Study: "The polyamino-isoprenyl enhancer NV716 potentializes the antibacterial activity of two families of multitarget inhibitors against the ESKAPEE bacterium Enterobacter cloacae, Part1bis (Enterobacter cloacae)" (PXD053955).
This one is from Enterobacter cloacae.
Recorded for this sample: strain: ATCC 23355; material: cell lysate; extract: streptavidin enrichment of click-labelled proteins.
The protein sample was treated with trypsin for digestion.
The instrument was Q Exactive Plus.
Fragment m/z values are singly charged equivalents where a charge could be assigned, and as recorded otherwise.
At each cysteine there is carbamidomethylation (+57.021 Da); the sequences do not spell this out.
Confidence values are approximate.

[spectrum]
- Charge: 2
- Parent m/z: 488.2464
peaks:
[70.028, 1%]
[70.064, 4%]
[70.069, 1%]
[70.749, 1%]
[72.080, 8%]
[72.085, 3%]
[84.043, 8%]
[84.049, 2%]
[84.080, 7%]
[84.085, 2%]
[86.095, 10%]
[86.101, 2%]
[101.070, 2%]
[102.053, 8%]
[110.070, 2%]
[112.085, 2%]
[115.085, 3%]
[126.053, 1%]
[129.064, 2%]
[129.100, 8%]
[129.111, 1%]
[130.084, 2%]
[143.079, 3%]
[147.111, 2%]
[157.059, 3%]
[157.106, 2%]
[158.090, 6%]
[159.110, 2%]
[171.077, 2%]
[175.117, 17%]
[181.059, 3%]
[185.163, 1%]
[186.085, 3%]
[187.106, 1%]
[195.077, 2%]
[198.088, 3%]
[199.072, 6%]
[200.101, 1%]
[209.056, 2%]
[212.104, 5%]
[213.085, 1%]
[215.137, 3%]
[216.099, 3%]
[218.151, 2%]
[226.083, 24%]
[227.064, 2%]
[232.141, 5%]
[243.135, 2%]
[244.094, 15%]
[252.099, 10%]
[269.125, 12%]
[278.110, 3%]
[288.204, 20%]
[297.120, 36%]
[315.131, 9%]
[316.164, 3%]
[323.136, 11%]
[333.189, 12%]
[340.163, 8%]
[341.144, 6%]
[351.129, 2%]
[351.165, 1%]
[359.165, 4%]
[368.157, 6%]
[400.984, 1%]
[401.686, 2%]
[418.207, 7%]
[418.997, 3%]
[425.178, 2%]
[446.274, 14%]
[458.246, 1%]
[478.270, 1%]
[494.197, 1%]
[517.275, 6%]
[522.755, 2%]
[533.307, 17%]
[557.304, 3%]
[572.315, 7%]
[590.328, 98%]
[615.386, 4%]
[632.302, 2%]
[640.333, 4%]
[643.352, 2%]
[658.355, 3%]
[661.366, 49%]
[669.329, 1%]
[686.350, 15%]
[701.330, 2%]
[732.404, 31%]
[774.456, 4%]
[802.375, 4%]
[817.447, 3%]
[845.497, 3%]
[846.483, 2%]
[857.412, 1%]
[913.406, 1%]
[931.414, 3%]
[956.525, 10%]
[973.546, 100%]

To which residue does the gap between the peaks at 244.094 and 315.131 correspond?
The gap comes to 71.037. The residue that fits is alanine (A), residue mass 71.037.

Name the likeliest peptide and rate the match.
{"ENAAGSLTGR": "99%"}

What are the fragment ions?
imm(E-H2O) at 84.043; imm(L/I) at 86.095; a1 at 102.053; a2 at 216.099; b2-H2O at 226.083; b2-NH3 at 227.064; y2 at 232.141; b2 at 244.094; b3-H2O at 297.120; b3 at 315.131; y3-NH3 at 316.164; y3 at 333.189; b4-H2O at 368.157; b5-H2O at 425.178; y4 at 446.274; y5 at 533.307; y6-H2O at 572.315; y6 at 590.328; y7-H2O at 643.352; y7 at 661.366; y8 at 732.404

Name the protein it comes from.
Flavodoxin/ferredoxin--NADP reductase (fpr, A0A7H8UBD7), residues 175 to 184.